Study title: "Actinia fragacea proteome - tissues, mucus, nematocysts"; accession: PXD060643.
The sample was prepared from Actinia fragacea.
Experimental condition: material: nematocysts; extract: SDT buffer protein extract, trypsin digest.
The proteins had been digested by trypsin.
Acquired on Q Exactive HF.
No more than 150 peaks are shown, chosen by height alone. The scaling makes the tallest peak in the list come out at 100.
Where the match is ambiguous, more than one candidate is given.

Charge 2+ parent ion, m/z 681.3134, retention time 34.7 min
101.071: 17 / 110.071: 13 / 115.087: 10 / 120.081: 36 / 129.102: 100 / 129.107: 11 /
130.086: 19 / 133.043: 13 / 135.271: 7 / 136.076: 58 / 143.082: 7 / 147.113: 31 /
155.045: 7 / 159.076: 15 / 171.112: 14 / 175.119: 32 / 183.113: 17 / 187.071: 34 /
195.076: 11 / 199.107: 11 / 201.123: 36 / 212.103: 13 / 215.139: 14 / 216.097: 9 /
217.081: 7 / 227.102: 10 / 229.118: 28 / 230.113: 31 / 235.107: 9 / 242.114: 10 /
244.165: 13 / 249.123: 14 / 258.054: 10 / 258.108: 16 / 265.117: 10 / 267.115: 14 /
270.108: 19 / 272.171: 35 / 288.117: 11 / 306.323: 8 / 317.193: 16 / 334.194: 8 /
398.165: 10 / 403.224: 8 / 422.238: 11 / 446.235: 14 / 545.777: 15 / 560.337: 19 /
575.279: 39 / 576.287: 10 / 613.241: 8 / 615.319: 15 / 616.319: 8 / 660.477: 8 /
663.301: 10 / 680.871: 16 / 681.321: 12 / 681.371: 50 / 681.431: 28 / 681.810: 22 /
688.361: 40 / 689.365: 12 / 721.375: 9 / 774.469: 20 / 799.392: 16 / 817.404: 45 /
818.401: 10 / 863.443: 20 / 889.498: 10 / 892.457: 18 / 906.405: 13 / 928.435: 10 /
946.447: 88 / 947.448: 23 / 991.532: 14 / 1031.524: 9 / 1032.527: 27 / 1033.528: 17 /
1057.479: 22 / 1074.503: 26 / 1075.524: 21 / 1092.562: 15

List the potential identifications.
DATQEEIEEAAR
Assignment confidence: near certain, 99%

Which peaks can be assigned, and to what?
101.071 [immonium Q]; 159.076 [a2]; 175.119 [y1]; 187.071 [b2]; 270.108 [b3-H2O]; 288.117 [b3]; 317.193 [y3]; 398.165 [b4-H2O]; 446.235 [y4]; 575.279 [y5]; 576.287 [y5 iso1]; 688.361 [y6]; 689.365 [y6 iso1]; 799.392 [y7-H2O]; 817.404 [y7]; 818.401 [y7 iso1]; 928.435 [y8-H2O]; 946.447 [y8]; 947.448 [y8 iso1]; 1057.479 [y9-NH3]; 1074.503 [y9]

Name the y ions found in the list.
y1, y3, y4, y5, y6, y7, y8 and y9.

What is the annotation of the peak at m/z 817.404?
m/z 817.404 represents y7, namely the last 7 residues (EIEEAAR), charge 1+.

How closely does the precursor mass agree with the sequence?
With a calculated m/z of 681.3126, the error comes to +1.2 ppm.